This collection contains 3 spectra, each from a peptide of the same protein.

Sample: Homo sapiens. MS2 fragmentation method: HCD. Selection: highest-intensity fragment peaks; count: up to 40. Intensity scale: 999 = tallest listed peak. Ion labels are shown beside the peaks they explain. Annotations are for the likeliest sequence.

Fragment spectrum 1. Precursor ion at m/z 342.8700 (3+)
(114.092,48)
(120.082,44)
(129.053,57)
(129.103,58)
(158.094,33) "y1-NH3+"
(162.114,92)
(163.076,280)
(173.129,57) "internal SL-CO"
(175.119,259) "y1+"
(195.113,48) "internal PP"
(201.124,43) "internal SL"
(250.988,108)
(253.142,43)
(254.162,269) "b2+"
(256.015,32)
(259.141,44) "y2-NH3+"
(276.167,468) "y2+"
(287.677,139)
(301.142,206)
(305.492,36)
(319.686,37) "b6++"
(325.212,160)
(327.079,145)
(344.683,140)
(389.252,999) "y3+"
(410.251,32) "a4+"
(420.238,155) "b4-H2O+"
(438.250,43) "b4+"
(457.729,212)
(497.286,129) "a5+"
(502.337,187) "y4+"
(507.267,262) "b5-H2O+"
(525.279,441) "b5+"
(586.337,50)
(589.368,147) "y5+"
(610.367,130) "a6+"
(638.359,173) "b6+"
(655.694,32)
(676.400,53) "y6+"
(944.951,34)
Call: RPPSSLITR - good, 90%

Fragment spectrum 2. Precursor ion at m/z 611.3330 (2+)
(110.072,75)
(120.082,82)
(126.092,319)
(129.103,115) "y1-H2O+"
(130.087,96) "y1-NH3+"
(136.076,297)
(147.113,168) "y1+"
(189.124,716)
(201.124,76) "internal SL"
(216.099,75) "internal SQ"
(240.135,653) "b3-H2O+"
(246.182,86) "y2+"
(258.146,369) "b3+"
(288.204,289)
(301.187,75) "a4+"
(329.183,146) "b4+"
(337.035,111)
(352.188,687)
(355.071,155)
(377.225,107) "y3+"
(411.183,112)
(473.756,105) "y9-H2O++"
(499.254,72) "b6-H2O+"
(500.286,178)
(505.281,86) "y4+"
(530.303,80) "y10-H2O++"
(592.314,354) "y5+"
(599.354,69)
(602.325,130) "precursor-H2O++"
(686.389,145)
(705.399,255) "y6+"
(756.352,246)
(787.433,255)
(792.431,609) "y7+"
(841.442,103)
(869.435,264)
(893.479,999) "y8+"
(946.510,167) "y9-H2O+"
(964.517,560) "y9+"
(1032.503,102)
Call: GSLATSISQMVK - firm, 99%

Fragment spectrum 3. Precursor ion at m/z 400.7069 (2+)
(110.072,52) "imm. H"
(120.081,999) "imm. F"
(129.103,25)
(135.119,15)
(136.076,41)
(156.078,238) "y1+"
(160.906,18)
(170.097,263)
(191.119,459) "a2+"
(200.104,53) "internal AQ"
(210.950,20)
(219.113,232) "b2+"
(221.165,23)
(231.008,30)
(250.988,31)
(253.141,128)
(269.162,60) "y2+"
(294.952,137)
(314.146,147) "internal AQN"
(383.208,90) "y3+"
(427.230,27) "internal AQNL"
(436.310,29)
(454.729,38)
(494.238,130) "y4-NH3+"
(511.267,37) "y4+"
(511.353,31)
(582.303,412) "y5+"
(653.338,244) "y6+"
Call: FAAQNLH - firm, 99%

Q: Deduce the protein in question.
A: Integrin-linked kinase-associated serine/threonine phosphatase 2C (ILKAP, Q9H0C8).

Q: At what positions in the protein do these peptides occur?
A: GSLATSISQMVK (60-71), RPPSSLITR (136-144), FAAQNLH (162-168).

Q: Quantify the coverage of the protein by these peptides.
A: 28 of the 392 residues, or 7%.